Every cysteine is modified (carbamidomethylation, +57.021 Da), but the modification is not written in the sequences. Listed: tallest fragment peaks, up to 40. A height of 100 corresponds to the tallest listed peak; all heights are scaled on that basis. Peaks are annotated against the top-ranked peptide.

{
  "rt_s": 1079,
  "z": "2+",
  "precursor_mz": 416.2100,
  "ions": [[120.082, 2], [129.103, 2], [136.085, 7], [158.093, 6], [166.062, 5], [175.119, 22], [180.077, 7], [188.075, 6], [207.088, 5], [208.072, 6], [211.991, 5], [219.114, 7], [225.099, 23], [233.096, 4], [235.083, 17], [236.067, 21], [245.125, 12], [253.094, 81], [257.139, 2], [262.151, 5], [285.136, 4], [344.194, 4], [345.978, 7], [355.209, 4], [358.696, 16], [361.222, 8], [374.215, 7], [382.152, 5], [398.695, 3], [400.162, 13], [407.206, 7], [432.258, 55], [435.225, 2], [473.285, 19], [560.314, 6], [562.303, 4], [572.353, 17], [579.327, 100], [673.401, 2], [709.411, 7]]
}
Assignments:
y5 579.33
b2 253.09
y4 432.26
a2 225.10
y1 175.12
b2-H2O 235.08
y6++ 358.70
b3 400.16
y2-NH3 245.13
y3 361.22
int FA 219.11
p-H2O++ 407.21
y1-NH3 158.09
b3-H2O 382.15
y2 262.15
y3-NH3 344.19
int HF 285.14
y5-NH3 562.30
int HF-CO 257.14
Imm-F 120.08
Top candidate: DHFAVSR - 99%
Modifications: none
Formula: C36H54N12O11
Intensity explained: 74%
Bonds covered: 6 of 6
Protein match: histidinol-phosphate transaminase (BruAb1_0653, Q57EA6)
Protein positions: 250-256
Protein's organism: Brucella abortus
Neutral mass: 830.405 Da
Order not fixed by the main ion series: none

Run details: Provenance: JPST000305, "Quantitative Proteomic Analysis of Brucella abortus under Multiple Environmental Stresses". organism=Brucella abortus. Sample conditions: strain: 104-M; material: cells. Proteins were proteolysed with trypsin. Mass spectrometer: Q Exactive.